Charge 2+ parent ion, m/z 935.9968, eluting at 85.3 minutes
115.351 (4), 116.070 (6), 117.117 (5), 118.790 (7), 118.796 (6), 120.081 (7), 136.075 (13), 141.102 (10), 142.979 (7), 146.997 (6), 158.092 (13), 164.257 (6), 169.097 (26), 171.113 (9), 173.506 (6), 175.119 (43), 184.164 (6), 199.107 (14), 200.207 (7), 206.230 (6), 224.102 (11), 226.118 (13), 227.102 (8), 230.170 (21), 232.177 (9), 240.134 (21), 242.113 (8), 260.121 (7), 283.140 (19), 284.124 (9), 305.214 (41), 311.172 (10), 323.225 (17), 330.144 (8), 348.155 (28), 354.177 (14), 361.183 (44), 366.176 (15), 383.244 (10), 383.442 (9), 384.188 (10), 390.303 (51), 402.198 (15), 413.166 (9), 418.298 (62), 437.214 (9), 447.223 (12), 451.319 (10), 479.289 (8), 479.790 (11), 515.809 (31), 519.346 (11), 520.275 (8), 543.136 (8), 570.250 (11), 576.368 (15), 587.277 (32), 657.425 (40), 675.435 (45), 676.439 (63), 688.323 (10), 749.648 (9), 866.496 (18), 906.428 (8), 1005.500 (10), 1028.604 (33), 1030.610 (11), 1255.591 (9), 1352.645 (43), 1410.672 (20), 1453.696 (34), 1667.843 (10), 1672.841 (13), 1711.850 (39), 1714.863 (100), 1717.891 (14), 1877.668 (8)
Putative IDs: {"[TMTpro]-ITPSYVAFTPEGER": "99%"}
PTMs: a TMTpro tag on the N-terminus; Formula: C79[13C]7H132N18[15N]2O26; Theoretical neutral mass: 1869.9797 Da; Matched intensity: 38%; Order not fixed by the main ion series: S4-Y5, A7-F8, P10-E11, G12-E13
Peak assignments: y1 = 175.119; y3 = 361.183; y5 = 587.277; y6 = 688.323; y8 = 906.428; y9 = 1005.500; y11 = 1255.591; y12 = 1352.645; y13 = 1453.696; b1 = 418.298; b2 = 519.346; b5 = 866.496; y1-17 = 158.092; y5-17 = 570.250; a1 = 390.303; int(PEG) = 284.124; int(PSY-18) = 330.144; int(PSY) = 348.155; int(PEGE) = 413.166; int(PSYV) = 447.223; imm F = 120.081; imm Y = 136.075; whole tag = 305.214

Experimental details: Sample origin: Mus musculus. Experimental condition: material: chondrocytes; extract: total protein (unenriched); fraction: 05. The proteins underwent trypsin digestion. Acquisition instrument: Orbitrap Fusion Lumos.